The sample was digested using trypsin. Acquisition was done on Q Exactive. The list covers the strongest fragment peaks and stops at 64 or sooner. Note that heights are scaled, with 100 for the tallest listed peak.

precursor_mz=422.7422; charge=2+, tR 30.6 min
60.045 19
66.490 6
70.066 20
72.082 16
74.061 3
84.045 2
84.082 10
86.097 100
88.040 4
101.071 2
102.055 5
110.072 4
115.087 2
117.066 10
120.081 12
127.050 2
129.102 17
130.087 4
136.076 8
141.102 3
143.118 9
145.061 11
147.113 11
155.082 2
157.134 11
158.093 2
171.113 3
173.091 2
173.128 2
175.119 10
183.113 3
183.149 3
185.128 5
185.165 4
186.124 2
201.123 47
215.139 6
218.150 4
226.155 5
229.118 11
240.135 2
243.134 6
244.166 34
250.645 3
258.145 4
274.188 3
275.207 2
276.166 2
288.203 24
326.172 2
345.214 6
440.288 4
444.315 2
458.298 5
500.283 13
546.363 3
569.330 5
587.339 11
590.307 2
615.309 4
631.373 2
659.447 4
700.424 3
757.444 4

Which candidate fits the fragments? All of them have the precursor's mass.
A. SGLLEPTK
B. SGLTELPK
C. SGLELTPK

Which one? C, SGLELTPK. A count of matched b and y ions gives 7 for A, 7 for B and 9 for C.

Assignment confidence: very high, 99%
Annotated peaks: 60.045 is a1+; 70.066 is immonium P; 74.061 is immonium T; 84.045 is immonium E-H2O; 84.082 is immonium K-NH3; 86.097 is immonium L/I; 102.055 is immonium E; 117.066 is a2+; 127.050 is b2-H2O+; 129.102 is y1-H2O+; 130.087 is y1-NH3+; 143.118 is GL-CO internal; 145.061 is b2+; 147.113 is y1+; 171.113 is GL internal; 215.139 is LT internal; 226.155 is y2-H2O+; 240.135 is b3-H2O+; 243.134 is LE internal; 244.166 is y2+; 258.145 is b3+; 345.214 is y3+; 440.288 is y4-H2O+; 458.298 is y4+; 569.330 is y5-H2O+; 587.339 is y5+; 700.424 is y6+; 757.444 is y7+